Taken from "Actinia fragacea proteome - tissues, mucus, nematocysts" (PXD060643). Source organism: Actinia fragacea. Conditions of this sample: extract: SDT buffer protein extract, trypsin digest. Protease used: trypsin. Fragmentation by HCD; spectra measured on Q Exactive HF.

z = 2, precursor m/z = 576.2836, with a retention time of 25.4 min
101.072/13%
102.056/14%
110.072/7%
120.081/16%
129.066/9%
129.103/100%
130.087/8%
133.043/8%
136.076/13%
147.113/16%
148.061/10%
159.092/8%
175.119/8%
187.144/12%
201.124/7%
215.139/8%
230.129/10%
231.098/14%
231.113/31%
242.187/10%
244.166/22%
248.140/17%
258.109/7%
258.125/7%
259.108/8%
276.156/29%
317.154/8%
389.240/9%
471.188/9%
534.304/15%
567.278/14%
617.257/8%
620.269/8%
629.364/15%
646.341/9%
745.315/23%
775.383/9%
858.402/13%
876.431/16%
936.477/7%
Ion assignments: y1 +E 148.06, y2 +K 276.16, y3 +L 389.24, y5 +EQ 646.34, y6 +E 775.38, y7 +T 876.43, b2-H2O 258.13, b2-NH3 259.11, b5-H2O 617.26, b6-H2O 745.32, b7-H2O 858.40, a1 101.07, a2 248.14, precursor-H2O(2+) 567.28, imm. E 102.06, imm. F 120.08
Match: QFTEEQLKE (prob. 99%)
PTMs: none | Molecular formula: C50H78N12O19 | Mass error: +1.8 ppm | Cleavages seen: 6 of 8 | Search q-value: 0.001 | Protein: Myophilin-like isoform X1 (LOC116302598, A0A6P8IMJ4) | Protein positions: 157-165 | Measured neutral mass: 1150.553 Da | Order not shown by the fragments: Q1-F2, E5-Q6